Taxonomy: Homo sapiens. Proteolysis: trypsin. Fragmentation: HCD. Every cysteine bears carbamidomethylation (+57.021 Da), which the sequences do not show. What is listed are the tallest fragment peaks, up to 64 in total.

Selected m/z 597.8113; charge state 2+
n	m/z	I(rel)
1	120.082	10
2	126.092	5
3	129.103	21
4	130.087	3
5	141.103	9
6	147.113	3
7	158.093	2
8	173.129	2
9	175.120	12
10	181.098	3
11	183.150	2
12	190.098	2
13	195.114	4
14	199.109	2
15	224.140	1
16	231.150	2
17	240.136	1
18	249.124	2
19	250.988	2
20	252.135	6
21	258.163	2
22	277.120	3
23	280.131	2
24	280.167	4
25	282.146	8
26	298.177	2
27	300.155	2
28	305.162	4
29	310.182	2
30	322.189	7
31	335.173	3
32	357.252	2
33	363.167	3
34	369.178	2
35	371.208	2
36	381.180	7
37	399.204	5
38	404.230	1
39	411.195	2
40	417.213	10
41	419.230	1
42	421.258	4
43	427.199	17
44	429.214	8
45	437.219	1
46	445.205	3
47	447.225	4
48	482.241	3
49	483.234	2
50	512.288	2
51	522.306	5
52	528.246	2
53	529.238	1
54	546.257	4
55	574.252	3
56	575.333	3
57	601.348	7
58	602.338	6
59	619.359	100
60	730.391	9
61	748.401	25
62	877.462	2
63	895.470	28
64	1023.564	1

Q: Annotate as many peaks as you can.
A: [(120.082, "immonium F"), (158.093, "y1-NH3"), (175.120, "y1"), (181.098, "internal PT-H2O"), (199.109, "internal PT"), (249.124, "internal FE-CO"), (277.120, "internal FE"), (280.167, "internal PTV-H2O"), (282.146, "b2-H2O"), (298.177, "internal PTV"), (300.155, "b2"), (305.162, "y2-NH3"), (310.182, "y5^2"), (322.189, "y2"), (404.230, "y3-NH3"), (419.230, "a3"), (421.258, "y3"), (429.214, "b3-H2O"), (437.219, "b7^2"), (447.225, "b3"), (512.288, "y8^2"), (522.306, "y4"), (601.348, "y5-H2O"), (602.338, "y5-NH3"), (619.359, "y5"), (730.391, "y6-H2O"), (748.401, "y6"), (877.462, "y7-H2O"), (895.470, "y7"), (1023.564, "y8")]

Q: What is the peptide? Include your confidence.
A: (+42.01)-EKFEPTVFR 99%

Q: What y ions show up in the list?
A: y1, y2, y3, y4, y5, y6, y7 and y8.

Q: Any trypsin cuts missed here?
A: 1, C-terminal to K2.

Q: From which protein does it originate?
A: eIF5-mimic protein 1 (BZW2, Q9Y6E2), residues 23 to 31.

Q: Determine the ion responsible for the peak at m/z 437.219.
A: Identity of m/z 437.219: b7^2 - the first 7 residues (EKFEPTV), charge 2+.